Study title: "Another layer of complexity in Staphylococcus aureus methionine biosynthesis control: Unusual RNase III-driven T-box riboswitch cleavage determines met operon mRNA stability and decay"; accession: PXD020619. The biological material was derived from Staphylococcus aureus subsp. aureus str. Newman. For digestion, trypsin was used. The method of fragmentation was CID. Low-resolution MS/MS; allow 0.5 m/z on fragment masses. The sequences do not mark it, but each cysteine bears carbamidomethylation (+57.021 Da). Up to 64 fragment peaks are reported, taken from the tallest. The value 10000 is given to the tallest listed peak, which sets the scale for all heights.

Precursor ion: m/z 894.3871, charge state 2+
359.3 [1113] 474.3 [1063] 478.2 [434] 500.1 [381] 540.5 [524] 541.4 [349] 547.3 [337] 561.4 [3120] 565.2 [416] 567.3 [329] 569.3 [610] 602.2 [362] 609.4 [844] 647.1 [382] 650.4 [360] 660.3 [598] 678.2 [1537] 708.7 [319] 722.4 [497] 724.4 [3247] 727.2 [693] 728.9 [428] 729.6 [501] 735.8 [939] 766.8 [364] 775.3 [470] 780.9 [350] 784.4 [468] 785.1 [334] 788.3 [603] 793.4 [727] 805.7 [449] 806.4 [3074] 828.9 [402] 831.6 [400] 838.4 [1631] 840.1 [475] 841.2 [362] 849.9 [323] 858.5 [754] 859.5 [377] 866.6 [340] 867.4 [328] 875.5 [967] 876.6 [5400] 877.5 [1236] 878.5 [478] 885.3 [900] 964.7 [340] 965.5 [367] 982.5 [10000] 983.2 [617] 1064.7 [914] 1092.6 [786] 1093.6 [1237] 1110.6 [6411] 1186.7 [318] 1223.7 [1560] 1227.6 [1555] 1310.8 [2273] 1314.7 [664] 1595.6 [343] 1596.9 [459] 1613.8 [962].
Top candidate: MADCSLQSGNYSDAIR (prob. 99%)
Modified residues: only the fixed ones
Share of listed intensity explained: 69%
Bond coverage: 13 of 15
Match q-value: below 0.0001
Measured neutral mass: 1786.760 Da
Residues whose order the peaks leave open: S8-G9, A14-I15
Peak annotations: 359.3 (y3) | 474.3 (y4) | 478.2 (b4) | 547.3 (b5-H2O) | 561.4 (y5) | 565.2 (b5) | 650.4 (a6) | 660.3 (b6-H2O) | 678.2 (b6) | 724.4 (y6) | 735.8 (y13++) | 788.3 (b7-H2O) | 793.4 (y14++) | 806.4 (b7) | 828.9 (y15++) | 838.4 (y7) | 875.5 (b8-H2O) | 885.3 (prec-H2O++) | 965.5 (y9-NH3) | 982.5 (y9) | 1064.7 (b10) | 1092.6 (y10-H2O) | 1093.6 (y10-NH3) | 1110.6 (y10) | 1223.7 (y11) | 1227.6 (b11) | 1310.8 (y12) | 1314.7 (b12) | 1613.8 (b15)